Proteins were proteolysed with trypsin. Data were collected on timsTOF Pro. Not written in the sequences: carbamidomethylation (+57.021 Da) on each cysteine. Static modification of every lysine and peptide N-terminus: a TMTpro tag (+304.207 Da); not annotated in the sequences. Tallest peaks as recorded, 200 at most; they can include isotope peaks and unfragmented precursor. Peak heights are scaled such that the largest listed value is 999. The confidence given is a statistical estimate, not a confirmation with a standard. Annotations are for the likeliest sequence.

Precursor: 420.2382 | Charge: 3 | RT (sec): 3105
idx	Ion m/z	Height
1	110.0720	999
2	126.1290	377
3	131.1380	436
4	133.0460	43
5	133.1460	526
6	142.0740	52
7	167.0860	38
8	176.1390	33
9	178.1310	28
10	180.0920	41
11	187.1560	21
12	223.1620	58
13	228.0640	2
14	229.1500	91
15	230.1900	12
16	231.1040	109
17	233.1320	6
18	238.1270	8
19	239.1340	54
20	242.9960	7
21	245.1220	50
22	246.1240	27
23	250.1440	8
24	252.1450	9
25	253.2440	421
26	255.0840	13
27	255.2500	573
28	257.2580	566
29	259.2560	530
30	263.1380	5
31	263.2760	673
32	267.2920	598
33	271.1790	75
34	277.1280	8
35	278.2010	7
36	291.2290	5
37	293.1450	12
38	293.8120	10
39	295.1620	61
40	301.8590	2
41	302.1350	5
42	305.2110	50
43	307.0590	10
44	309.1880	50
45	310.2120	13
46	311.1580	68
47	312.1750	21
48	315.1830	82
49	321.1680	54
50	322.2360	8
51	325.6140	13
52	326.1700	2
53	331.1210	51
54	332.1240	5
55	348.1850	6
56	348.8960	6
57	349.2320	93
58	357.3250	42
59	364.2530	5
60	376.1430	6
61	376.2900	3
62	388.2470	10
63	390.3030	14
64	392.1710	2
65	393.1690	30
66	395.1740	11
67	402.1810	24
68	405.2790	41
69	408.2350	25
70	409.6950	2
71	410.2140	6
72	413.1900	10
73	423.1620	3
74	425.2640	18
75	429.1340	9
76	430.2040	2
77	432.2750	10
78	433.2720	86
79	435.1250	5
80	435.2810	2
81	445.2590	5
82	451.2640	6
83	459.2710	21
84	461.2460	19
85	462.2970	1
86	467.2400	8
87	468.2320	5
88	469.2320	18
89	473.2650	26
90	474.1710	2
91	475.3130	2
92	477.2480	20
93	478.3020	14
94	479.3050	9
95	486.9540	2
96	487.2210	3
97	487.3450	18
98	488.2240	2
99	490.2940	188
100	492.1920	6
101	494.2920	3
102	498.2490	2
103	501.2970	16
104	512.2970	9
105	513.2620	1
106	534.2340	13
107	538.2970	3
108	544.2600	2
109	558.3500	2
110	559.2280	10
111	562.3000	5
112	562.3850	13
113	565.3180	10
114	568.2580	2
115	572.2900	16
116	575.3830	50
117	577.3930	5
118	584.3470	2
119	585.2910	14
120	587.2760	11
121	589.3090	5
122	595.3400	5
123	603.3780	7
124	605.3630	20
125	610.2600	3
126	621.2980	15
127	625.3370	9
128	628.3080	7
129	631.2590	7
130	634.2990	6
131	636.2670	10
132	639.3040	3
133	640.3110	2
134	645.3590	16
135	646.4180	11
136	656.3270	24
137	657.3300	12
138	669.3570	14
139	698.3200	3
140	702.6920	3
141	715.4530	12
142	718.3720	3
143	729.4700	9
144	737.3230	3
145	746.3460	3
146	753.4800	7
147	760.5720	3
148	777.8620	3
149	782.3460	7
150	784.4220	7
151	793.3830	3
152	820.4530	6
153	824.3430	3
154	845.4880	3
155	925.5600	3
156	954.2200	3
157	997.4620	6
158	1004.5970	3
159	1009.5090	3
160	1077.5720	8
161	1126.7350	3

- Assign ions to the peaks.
    312.1750 y2+
  425.2640 y3+
  585.2910 y4+
  293.1450 y4++
  656.3270 y5+
  433.2720 b1+
  490.2940 b2+
  603.3780 b3+
  408.2350 y3-NH3+
  568.2580 y4-NH3+
  639.3040 y5-NH3+
  473.2650 b2-NH3+
  405.2790 a1+
  462.2970 a2+
  575.3830 a3+
  402.1810 internal GLAC
  110.0720 immonium H
  305.2110 cleaved tag
  126.1290 reporter ion
  131.1380 reporter ion
  133.1460 reporter ion
  640.3110 y5-NH3+ M+1
  657.3300 y5+ M+1

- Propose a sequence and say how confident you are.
  1) QGLACLHR: secure